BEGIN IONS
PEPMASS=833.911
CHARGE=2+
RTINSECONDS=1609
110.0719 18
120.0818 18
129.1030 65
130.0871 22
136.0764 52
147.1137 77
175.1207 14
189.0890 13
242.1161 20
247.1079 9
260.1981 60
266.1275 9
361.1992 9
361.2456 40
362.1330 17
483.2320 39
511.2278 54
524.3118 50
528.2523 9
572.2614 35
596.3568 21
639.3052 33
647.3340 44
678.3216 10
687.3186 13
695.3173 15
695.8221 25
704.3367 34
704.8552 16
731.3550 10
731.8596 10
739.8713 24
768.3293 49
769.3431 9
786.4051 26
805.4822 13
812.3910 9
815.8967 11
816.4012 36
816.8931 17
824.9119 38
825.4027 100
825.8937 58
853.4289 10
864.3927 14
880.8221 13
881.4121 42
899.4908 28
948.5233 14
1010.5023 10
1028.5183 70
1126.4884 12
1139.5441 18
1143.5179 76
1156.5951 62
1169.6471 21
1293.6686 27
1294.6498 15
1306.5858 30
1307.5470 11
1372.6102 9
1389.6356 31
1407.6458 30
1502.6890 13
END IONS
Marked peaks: [(147.1137, "y1 +K"), (260.1981, "y2 +I"), (361.2456, "y3 +T"), (524.3118, "y4 +Y"), (786.4051, "y6 +FD"), (899.4908, "y7 +L"), (1028.5183, "y8 +E"), (1156.5951, "y9 +Q"), (1293.6686, "y10 +H"), (647.3340, "y10++"), (739.8713, "y12++ +AN"), (189.0890, "b2 +ST"), (511.2278, "b5 +ANH"), (768.3293, "b7 +QE"), (881.4121, "b8 +L"), (1143.5179, "b10 +FD"), (572.2614, "b10++"), (1306.5858, "b11 +Y"), (1407.6458, "b12 +T"), (129.1030, "y1-H2O"), (130.0871, "y1-NH3"), (731.3550, "y12-NH3++"), (242.1161, "b3-H2O"), (864.3927, "b8-NH3"), (1126.4884, "b10-NH3"), (1389.6356, "b12-H2O"), (695.3173, "b12-H2O++"), (1502.6890, "b13-H2O"), (483.2320, "a5"), (824.9119, "precursor-H2O++"), (825.4027, "precursor-NH3++"), (266.1275, "HQ internal"), (110.0719, "immonium H"), (120.0818, "immonium F"), (136.0764, "immonium Y"), (695.8221, "b12-H2O++ iso1"), (731.8596, "y12-NH3++ iso1")]
ID: STANHQELFDYTIK
Confidence in the match: 99%
Elemental formula: C74H111N19O25; Monoisotopic mass: 1665.7999 Da; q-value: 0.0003; Residues whose order the peaks leave open: S1-T2, A3-N4, F9-D10

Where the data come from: Sample species: Desulfofundulus sp. TPOSR. The sample: strain: TPOSR (DSM 110707); genome: GCF_011393055.1; material: cells; treatment: lactate (20 mM) as electron donor; time: mid-exponential phase. Enzymatic digestion was performed using trypsin. Precursors were fragmented using HCD; instrument: Orbitrap Exploris 480.